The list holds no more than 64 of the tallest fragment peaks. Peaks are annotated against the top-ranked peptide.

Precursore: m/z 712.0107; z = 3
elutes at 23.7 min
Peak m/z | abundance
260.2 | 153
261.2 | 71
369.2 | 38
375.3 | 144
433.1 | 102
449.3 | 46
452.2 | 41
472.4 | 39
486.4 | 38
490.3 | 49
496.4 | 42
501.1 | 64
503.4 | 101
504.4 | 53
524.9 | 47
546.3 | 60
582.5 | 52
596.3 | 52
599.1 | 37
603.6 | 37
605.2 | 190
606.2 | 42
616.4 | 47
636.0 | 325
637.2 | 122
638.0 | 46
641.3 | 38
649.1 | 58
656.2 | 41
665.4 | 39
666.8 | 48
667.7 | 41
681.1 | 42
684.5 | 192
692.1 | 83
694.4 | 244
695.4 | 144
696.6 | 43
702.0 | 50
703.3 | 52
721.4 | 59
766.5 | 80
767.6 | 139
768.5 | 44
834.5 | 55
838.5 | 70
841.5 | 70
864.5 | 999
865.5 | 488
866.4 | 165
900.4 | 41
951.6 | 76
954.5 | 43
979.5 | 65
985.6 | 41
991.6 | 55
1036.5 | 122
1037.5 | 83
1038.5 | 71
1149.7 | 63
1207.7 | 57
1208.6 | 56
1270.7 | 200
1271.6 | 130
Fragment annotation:
260.2	y_2 +LK
375.3	y_3 +D
503.4	y_4 +K
616.4	y_5 +L
767.6	y_6 +C[Trioxidation]
864.5	y_7 +P
979.5	y_8 +D
490.3	y_8^2
1036.5	y_9 +G
1149.7	y_10 +L
649.1	y_11^2 +M[Oxidation]
834.5	y_14^2 +EEL
596.3	b_5
838.5	b_7 +EL
1270.7	b_11
636.0	b_11^2
684.5	b_12^2 +P
486.4	y_4-NH3
449.3	b_4-H2O
433.1	y_11^3 or y_7^2
768.5	y_6 iso1
865.5	y_7 iso1
1037.5	y_9 iso1
1271.6	b_11 iso1
Ranking:
  NSKHEELM[Oxidation]LGDPC[Trioxidation]LKDLK, 90%
Formula: C88H148N24O33S2
Calculated monoisotopic mass: 2133.0082 Da
Mass error: +1.0 ppm
Bond coverage: 12 of 17
Source protein: Bifunctional glutamate/proline--tRNA ligase (EPRS1, P07814)
Position in protein: 648-665
Species: Homo sapiens
Observed mass: 2133.010 Da
Order not shown by the fragments: N1-H4, E6-L7, L17-K18

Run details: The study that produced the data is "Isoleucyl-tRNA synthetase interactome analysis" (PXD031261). Organism: Homo sapiens. The peptides result from digestion with trypsin. The measurements used Orbitrap Fusion Lumos as the mass spectrometer and CID for fragmentation. MS2 resolution: low (0.5 m/z tolerance).